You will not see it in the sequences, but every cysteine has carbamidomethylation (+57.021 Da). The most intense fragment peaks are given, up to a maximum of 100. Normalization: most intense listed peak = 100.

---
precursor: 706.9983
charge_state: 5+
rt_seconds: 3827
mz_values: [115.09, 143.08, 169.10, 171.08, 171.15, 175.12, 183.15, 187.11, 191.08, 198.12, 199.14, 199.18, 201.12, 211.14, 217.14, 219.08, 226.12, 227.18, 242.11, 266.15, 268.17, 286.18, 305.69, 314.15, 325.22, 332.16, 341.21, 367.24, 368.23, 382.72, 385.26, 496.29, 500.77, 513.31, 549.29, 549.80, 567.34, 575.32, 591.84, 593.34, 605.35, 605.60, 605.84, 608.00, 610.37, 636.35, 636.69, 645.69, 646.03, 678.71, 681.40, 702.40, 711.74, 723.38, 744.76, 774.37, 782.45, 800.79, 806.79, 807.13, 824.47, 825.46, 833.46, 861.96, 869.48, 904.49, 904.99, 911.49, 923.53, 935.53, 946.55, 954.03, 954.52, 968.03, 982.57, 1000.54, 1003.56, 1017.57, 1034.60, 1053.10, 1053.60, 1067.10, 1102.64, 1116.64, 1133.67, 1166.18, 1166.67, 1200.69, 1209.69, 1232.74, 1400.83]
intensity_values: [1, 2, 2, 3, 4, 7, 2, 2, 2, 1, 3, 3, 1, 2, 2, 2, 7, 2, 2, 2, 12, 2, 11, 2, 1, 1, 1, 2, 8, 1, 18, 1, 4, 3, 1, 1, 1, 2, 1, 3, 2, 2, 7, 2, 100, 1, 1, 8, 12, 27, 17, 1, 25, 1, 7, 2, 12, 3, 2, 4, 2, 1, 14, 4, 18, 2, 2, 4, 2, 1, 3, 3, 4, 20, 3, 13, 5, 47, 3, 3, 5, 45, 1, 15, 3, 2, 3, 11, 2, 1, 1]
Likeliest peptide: ILFHFARDPLPGRSDVLVVVVSMLSTAPQPIR
Confidence in the match: confident
Source protein: ADP-ribosylation factor-binding protein GGA1 (GGA1, Q9UJY5) | Residues: 525-556 | Taxon: Homo sapiens
Identified fragments: 175.12: y1; 385.26: y3; 513.31: y4; 610.37: y5; 305.69: y5++; 681.40: y6; 341.21: y6++; 782.45: y7; 869.48: y8; 982.57: y9; 227.18: b2; 1000.54: b8; 500.77: b8++; 549.29: b9++; 605.84: b10++; 861.96: b15++; 911.49: b16++; 608.00: b16+++; 968.03: b17++; 645.69: b17+++; 1017.57: b18++; 678.71: b18+++; 1067.10: b19++; 711.74: b19+++; 1116.64: b20++; 744.76: b20+++; 1166.18: b21++; 1209.69: b22++; 806.79: b22+++; 368.23: y3-NH3; 496.29: y4-NH3; 593.34: y5-NH3; 382.72: y7-H2O++; 1200.69: b22-H2O++; 199.18: a2; 169.10: AP internal; 171.15: VV-CO internal; 183.15: PL-CO internal; 187.11: VS internal; 191.08: SM-CO internal; 198.12: PQ-CO internal; 199.14: VV internal; 201.12: LS internal; 211.14: PL internal; 219.08: SM internal; 226.12: PQ internal; 268.17: LPG internal; 286.18: VVS internal; 314.15: SML-H2O internal; 332.16: SML internal; 549.80: b9++ M+1; 646.03: b17+++ M+1; 807.13: b22+++ M+1

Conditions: Source organism: Homo sapiens. Cleaved with trypsin. Ions fragmented via HCD.